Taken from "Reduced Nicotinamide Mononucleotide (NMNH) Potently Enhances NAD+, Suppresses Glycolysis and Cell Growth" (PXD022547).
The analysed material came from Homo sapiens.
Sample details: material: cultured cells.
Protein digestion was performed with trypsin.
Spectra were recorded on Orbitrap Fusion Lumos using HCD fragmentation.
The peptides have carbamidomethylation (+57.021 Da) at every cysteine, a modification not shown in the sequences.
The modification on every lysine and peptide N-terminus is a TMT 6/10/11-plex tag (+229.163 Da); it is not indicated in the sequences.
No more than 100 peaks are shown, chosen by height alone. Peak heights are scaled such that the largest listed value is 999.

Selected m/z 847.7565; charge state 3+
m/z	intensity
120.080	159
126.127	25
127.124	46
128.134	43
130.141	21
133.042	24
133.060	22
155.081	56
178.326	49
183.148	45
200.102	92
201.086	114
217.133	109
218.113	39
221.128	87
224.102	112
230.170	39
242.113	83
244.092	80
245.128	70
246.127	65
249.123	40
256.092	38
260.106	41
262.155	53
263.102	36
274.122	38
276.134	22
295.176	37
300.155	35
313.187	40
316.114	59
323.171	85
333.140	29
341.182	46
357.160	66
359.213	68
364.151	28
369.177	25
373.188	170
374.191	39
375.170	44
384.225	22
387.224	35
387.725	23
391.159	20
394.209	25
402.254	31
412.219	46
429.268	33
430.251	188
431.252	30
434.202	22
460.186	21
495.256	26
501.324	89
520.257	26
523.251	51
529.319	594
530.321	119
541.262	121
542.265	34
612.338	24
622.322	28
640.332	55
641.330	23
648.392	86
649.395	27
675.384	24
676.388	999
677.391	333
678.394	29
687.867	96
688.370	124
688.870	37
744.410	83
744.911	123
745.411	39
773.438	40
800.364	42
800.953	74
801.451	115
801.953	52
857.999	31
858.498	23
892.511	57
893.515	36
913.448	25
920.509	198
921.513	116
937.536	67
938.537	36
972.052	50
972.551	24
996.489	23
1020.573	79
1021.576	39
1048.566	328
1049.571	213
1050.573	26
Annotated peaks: 218.113 (y2 +QA), 333.140 (y3 +D), 359.213 (b1 +E), 430.251 (b2 +A), 529.319 (b3 +V), 676.388 (b4 +F), 773.438 (b5 +P), 920.509 (b6 +F), 1048.566 (b7 +Q), 200.102 (y2-H2O), 201.086 (y2-NH3), 316.114 (y3-NH3), 402.254 (a2), 501.324 (a3), 648.392 (a4), 892.511 (a6), 1020.573 (a7), 155.081 (PG internal), 217.133 (FP-CO internal), 221.128 (TF-CO internal), 224.102 (PGS-H2O internal), 242.113 (PGS internal), 244.092 (DQ internal), 245.128 (FP internal), 246.127 (CI-CO internal), 249.123 (TF internal), 260.106 (VC internal), 263.102 (FD internal), 274.122 (CI internal), 276.134 (FQ internal), 300.155 (VAE internal), 341.182 (PGSV internal), 357.160 (CIT-H2O internal), 364.151 (TFD internal), 373.188 (PFQ internal), 375.170 (CIT internal), 391.159 (FDQ internal), 412.219 (PGSVA internal), 460.186 (AEVC internal), 520.257 (FPFQ internal), 541.262 (PGSVAE internal), 120.080 (imm F), 133.042 (imm C(cam)), 230.170 (tag ion), 126.127 (reporter), 127.124 (reporter), 128.134 (reporter), 130.141 (reporter), 374.191 (PFQ internal M+1), 431.252 (b2 M+1), 530.321 (b3 M+1), 542.265 (PGSVAE internal M+1), 649.395 (a4 M+1), 677.391 (b4 M+1), 678.394 (b4 M+2), 893.515 (a6 M+1), 921.513 (b6 M+1), 1021.576 (a7 M+1), 1049.571 (b7 M+1), 1050.573 (b7 M+2)
Rank 1: EAVFPFQPGSVAEVCITFDQA [0.90]
Modified residues: only the fixed ones
Chemical formula: C113[13C]4H174N25[15N]O35S
Precursor mass error: +0.7 ppm
From protein: Galectin-1 (LGALS1, P09382)
Protein positions: 75-95
Species: Homo sapiens
Termini: one end was not made by the enzyme